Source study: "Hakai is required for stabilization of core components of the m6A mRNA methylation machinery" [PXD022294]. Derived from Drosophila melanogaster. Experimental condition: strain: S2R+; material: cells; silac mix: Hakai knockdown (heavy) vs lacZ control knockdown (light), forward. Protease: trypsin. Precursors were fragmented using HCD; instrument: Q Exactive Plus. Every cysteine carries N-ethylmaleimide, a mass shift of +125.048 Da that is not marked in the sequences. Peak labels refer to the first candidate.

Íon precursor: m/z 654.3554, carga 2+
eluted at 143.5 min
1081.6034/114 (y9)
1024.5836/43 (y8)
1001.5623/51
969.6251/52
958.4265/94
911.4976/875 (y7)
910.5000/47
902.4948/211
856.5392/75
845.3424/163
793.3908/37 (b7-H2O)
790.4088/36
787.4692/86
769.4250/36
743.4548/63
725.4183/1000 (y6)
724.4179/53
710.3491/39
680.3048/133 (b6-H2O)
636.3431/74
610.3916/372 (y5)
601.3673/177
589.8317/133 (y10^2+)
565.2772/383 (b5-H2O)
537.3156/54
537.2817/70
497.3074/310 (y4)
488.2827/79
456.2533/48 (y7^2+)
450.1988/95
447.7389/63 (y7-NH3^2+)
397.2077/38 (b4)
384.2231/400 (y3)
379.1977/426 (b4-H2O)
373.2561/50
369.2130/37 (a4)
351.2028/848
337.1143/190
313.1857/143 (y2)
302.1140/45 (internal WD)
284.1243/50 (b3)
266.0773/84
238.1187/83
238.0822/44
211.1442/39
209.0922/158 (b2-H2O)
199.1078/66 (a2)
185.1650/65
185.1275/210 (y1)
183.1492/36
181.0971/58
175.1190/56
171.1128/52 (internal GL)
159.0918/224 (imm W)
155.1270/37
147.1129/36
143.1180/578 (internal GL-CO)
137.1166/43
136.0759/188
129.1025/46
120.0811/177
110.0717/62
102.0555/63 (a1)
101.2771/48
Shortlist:
  EPGLWDLLAQR[Label:13C(6)15N(4)] (confidence 99%)
PTMs: a heavy SILAC label on R11
Calculated monoisotopic mass: 1306.6909 Da
Explained intensity: 62%
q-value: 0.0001
Precursor neutral mass: 1306.696 Da